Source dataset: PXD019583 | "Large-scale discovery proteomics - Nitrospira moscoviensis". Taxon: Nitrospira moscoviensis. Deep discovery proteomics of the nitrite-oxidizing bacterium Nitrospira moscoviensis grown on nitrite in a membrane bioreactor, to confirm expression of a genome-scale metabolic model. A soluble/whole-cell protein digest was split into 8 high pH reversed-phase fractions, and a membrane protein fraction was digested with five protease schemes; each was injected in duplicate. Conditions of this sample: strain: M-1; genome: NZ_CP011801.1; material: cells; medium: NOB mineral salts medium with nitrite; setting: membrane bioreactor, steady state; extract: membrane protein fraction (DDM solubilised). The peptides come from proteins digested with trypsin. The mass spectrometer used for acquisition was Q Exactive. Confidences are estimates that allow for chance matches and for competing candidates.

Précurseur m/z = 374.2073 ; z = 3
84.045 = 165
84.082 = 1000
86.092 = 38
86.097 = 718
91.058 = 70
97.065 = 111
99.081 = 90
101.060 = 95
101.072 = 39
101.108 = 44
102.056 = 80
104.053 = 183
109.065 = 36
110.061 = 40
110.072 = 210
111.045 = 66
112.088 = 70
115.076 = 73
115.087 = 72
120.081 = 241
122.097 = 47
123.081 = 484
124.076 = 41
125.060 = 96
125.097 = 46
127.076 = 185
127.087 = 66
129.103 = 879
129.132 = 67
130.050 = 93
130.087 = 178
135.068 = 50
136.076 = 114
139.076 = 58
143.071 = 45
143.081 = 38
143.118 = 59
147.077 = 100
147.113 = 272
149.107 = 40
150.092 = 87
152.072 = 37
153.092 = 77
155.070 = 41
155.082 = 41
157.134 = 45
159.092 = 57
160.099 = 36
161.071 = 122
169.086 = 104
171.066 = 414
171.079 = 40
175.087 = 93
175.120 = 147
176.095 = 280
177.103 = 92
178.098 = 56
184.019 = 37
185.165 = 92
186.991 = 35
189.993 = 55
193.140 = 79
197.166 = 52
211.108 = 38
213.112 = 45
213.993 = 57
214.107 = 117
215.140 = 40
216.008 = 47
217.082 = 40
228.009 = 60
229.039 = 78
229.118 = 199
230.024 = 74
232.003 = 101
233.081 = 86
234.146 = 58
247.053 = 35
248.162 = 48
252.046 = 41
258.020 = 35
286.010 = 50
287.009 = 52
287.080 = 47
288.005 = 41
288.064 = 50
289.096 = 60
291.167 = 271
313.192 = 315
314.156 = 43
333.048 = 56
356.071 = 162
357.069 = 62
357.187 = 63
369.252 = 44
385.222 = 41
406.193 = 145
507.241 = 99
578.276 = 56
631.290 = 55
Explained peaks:
* 147.113 = y(1)+ +K
* 234.146 = y(2)+ +S
* 291.167 = y(3)+ +G
* 406.193 = y(4)+ +D
* 507.241 = y(5)+ +T
* 578.276 = y(6)+ +A
* 129.103 = y(1)-H2O+
* 130.087 = y(1)-NH3+
* 84.082 = immonium K-NH3
* 86.097 = immonium L/I
* 101.108 = immonium K
* 104.053 = immonium M
Plausible peptides: {"MKVLAATDGSK": "99%"}
Modified residues: none | Formula: C47H85N13O16S | Calculated mass: 1119.5958 Da | Precursor mass error: +3.8 ppm | Backbone bonds with an ion: 6 of 10 | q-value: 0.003 | Species: Nitrospira moscoviensis | Observed mass: 1119.600 Da